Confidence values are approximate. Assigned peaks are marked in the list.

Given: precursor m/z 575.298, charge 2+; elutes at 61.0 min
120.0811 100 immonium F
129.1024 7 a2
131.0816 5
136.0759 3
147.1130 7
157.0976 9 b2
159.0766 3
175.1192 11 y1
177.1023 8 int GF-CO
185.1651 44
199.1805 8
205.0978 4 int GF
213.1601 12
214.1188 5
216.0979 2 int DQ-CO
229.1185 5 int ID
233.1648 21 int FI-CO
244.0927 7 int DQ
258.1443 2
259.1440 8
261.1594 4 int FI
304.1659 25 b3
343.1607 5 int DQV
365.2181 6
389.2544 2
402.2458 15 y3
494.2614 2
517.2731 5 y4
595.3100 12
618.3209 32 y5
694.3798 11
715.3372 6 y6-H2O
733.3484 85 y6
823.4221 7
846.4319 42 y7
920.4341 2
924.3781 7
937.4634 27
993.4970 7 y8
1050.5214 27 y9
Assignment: VGFIDTDQVR (almost certain)
Molecular formula: C50H80N14O17
Calculated mass: 1148.5826 Da
Bond coverage: 8 of 9
Taxon: Homo sapiens
Observed mass: 1148.581 Da

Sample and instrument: The origin of the sample is Homo sapiens. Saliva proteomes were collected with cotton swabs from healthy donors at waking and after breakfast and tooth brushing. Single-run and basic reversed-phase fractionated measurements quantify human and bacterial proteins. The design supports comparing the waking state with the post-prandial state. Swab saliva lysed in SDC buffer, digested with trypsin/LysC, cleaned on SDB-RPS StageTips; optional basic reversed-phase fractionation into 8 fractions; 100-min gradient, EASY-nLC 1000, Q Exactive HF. The sample: material: saliva; clinical group: healthy; fraction: 3. Fragmentation technique: HCD.